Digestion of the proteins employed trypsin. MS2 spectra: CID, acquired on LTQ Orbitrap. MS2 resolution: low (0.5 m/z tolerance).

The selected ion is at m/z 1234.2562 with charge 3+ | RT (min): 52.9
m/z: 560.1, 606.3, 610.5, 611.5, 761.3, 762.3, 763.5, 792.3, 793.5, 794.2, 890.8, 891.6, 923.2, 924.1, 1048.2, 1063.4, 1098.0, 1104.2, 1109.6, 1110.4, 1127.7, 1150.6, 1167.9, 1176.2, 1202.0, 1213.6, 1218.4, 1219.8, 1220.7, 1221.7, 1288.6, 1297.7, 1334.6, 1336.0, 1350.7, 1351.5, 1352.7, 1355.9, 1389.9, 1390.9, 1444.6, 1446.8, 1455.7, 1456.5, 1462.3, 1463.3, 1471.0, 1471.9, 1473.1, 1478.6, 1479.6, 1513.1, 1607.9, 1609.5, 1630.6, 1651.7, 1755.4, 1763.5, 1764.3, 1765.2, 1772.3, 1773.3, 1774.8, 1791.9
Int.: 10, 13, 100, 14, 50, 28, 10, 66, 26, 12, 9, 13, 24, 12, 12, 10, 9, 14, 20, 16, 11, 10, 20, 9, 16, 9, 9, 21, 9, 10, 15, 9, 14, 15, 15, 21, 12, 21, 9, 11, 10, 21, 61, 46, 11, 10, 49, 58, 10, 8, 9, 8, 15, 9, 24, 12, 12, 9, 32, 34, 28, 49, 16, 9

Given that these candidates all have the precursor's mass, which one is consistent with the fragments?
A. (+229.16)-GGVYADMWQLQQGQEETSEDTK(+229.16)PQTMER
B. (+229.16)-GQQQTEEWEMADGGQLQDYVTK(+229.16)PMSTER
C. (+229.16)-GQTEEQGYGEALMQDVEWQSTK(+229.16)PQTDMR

A fits best. Matched b and y ions by option: 22 for A, 2 for B and 2 for C.

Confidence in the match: very high
Peak identities: b4 (606.3), y8^2+ (610.5), y6 (761.3), y6 13C (762.3), b6 (792.3), b6 13C (793.5), y16^2+ (1048.2), b8 (1109.6), b8 13C (1110.4), y18^2+ (1176.2), y8 (1219.8), y8 13C (1220.7), y9 (1334.6), b10 (1350.7), y21^2+ (1389.9), y22^2+ (1455.7), b22^2+ (1471.0), b11 (1478.6), b11 13C (1479.6), y23^2+ (1513.1), y12 (1651.7), b14 (1791.9)